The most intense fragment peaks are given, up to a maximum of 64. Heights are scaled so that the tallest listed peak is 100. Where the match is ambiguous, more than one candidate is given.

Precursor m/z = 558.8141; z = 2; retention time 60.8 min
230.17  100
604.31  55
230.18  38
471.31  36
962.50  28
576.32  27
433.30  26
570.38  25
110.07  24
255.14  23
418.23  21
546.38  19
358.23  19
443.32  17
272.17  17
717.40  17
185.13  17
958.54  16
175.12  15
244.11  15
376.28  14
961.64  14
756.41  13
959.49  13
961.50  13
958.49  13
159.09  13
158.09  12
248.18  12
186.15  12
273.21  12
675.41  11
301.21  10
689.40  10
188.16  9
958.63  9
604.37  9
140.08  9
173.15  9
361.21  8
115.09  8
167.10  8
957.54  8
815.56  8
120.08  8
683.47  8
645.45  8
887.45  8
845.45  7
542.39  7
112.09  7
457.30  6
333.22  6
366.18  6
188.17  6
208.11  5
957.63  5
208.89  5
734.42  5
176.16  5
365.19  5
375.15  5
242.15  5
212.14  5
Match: [+229.1629]-MGWIQPR
P(correct): 0.99
Mods: a TMT 6/10/11-plex tag on the N-terminus
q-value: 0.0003
Protein's organism: Homo sapiens
Order taken from the database: none
Peak assignments:
m/z 230.17: whole tag
m/z 604.31: b3
m/z 576.32: a3
m/z 255.14: y2-NH3
m/z 418.23: b2
m/z 272.17: y2
m/z 717.40: b4
m/z 175.12: y1
m/z 756.41: y6
m/z 159.09: W immonium
m/z 158.09: y1-NH3
m/z 689.40: a4
m/z 361.21: b1
m/z 845.45: b5
m/z 112.09: R-NH3 immonium
m/z 333.22: a1
Probable co-eluting peptide: [+229.1629]-AGLVIGK[+229.1629] [z=2] - b2 358.23, y1 376.28, y2 433.30, b3 471.31, y3 546.38, b4 570.38, y4 645.45, b5 683.47, y6 815.56

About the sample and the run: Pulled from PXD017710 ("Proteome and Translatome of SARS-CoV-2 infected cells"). Source species: Homo sapiens. Digestion protease: trypsin. Data were collected with HCD fragmentation on Q Exactive HF.